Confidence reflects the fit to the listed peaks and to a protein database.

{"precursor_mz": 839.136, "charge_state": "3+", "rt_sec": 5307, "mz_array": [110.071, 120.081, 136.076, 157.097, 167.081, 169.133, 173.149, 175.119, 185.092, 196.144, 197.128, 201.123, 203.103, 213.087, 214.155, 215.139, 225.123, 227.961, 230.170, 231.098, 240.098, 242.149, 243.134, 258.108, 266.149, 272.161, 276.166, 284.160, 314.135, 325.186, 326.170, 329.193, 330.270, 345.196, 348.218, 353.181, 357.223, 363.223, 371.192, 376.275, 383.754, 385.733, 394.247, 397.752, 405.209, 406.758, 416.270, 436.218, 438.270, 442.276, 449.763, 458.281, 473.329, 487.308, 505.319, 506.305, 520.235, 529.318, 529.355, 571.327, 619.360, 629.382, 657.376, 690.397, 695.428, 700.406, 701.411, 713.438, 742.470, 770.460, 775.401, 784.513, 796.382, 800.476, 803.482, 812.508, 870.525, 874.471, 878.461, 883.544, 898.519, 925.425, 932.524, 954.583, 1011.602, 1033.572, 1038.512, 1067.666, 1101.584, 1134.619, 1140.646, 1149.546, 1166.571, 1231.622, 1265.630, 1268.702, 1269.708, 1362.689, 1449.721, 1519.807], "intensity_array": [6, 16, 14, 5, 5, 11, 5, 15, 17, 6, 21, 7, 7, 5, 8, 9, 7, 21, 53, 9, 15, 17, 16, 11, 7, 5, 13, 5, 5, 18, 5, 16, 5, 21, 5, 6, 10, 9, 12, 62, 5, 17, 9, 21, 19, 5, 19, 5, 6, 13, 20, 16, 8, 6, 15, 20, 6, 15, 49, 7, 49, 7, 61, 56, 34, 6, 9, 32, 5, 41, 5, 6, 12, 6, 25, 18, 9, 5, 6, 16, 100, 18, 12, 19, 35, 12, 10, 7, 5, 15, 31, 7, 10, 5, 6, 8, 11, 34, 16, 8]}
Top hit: [TMT6plex]-K[Succinyl]AQLQIEQLTTELANEK[TMT6plex]
Chance of being right: 90%
Runners-up: none found
Elemental formula: C104[13C]8H189N25[15N]2O37
Intensity explained: 56%
Bond coverage: 16 of 16
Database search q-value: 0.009
Order not fixed by the main ion series: none
Peak assignments: 898.519 -> b5; 376.275 -> y1; 657.376 -> b3; 690.397 -> y4; 230.170 -> tag ion; 619.360 -> y3; 770.460 -> b4; 1011.602 -> b6; 1140.646 -> b7; 803.482 -> y5; 197.128 -> internal LT-H2O; 449.763 -> b5^2; 506.305 -> b6^2; 385.733 -> b4^2; 185.092 -> internal TT-H2O; 242.149 -> internal QL; 458.281 -> b1; 329.193 -> b3^2; 243.134 -> internal IE; 529.318 -> b2; 505.319 -> y2; 1134.619 -> y8; 240.098 -> internal EQ-H2O; 371.192 -> internal QIE; 932.524 -> y6; 1033.572 -> y7; 1269.708 -> b8 isotope; 258.108 -> internal EQ; 215.139 -> internal LT; 231.098 -> internal TE; 870.525 -> a5; 1268.702 -> b8; 214.155 -> internal QL-CO; 225.123 -> internal IE-H2O; 629.382 -> a3; 203.103 -> internal TT; 487.308 -> y2-H2O; 353.181 -> internal QIE-H2O; 213.087 -> internal TE-H2O; 742.470 -> a4

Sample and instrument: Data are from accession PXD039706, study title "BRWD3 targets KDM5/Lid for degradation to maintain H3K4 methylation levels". Sample origin: Drosophila melanogaster. enzyme=trypsin. Instrument = Orbitrap Fusion; fragmentation = HCD.